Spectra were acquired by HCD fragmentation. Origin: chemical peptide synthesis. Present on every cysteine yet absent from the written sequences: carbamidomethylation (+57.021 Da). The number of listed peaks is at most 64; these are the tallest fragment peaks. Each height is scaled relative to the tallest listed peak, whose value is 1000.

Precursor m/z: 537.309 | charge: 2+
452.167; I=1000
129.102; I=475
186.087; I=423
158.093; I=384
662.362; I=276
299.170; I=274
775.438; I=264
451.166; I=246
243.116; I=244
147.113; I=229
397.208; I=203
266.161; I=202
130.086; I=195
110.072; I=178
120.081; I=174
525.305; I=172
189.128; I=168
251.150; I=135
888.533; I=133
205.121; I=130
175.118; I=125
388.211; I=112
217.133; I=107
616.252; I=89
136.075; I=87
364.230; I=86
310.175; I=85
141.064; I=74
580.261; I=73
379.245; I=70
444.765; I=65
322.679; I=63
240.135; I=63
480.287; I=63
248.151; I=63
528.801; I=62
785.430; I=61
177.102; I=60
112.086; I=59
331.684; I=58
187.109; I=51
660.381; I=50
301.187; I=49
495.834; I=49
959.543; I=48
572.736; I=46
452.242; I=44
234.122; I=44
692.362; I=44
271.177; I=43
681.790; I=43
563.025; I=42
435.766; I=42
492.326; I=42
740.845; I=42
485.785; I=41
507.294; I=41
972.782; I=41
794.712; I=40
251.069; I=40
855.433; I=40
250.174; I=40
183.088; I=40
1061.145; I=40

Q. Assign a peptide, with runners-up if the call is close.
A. NALLHKSYK
Reliability: 0.99

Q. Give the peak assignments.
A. 110.07 imm. H, 129.10 y1-18, 130.09 y1-17, 136.08 imm. Y, 147.11 y1, 158.09 a2, 186.09 b2, 251.15 LH internal, 266.16 HK internal, 271.18 a3, 299.17 b3, 310.18 y2, 322.68 y5-18^2, 331.68 y5^2, 379.25 LHK internal, 397.21 y3, 435.77 y7-18^2, 444.77 y7^2, 480.29 y8^2, 492.33 LLHK internal, 507.29 y4-18, 525.31 y4, 528.80 precursor-17^2, 660.38 b6-17, 662.36 y5, 775.44 y6, 888.53 y7